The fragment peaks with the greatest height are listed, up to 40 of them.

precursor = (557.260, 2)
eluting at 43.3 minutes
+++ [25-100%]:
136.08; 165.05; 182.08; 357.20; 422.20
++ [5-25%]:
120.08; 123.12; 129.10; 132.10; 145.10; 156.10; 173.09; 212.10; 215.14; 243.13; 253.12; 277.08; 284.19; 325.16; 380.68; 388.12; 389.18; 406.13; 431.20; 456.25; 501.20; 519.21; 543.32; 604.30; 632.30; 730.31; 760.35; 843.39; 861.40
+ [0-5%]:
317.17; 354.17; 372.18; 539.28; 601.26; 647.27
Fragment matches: 136.08 = immonium Y, 145.10 = TA-28 internal, 173.09 = TA internal, 182.08 = y1, 215.14 = a2, 243.13 = b2, 253.12 = y2, 277.08 = EM[Oxidation] internal, 354.17 = y3, 388.12 = EEM[Oxidation]-18 internal, 389.18 = M[Oxidation]LQ internal, 406.13 = EEM[Oxidation] internal, 501.20 = b4-18, 519.21 = b4, 604.30 = a5, 632.30 = b5, 760.35 = b6, 843.39 = b7-18, 861.40 = b7
Possible peptides:
1) IEEM[Oxidation]LQTAY: confident
PTMs: oxidation on M4
Chemical formula: C48H76N10O18S
Explained intensity: 58%
From protein: General transcription factor IIH subunit 1 (GTF2H1, P32780)
Residues: 525-533
Species: Homo sapiens
Precursor neutral mass: 1112.505 Da
Order taken from the database: I1-E2, E3-M4

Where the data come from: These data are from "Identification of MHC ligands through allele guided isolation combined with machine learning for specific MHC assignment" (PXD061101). Sample species: Homo sapiens. Sample details: strain: LP-1; material: cell line MHC class I immunopeptides; extract: 20% acetonitrile C18 elution. The samples were not digested with a protease. Fragmentation by HCD; spectra measured on Q Exactive.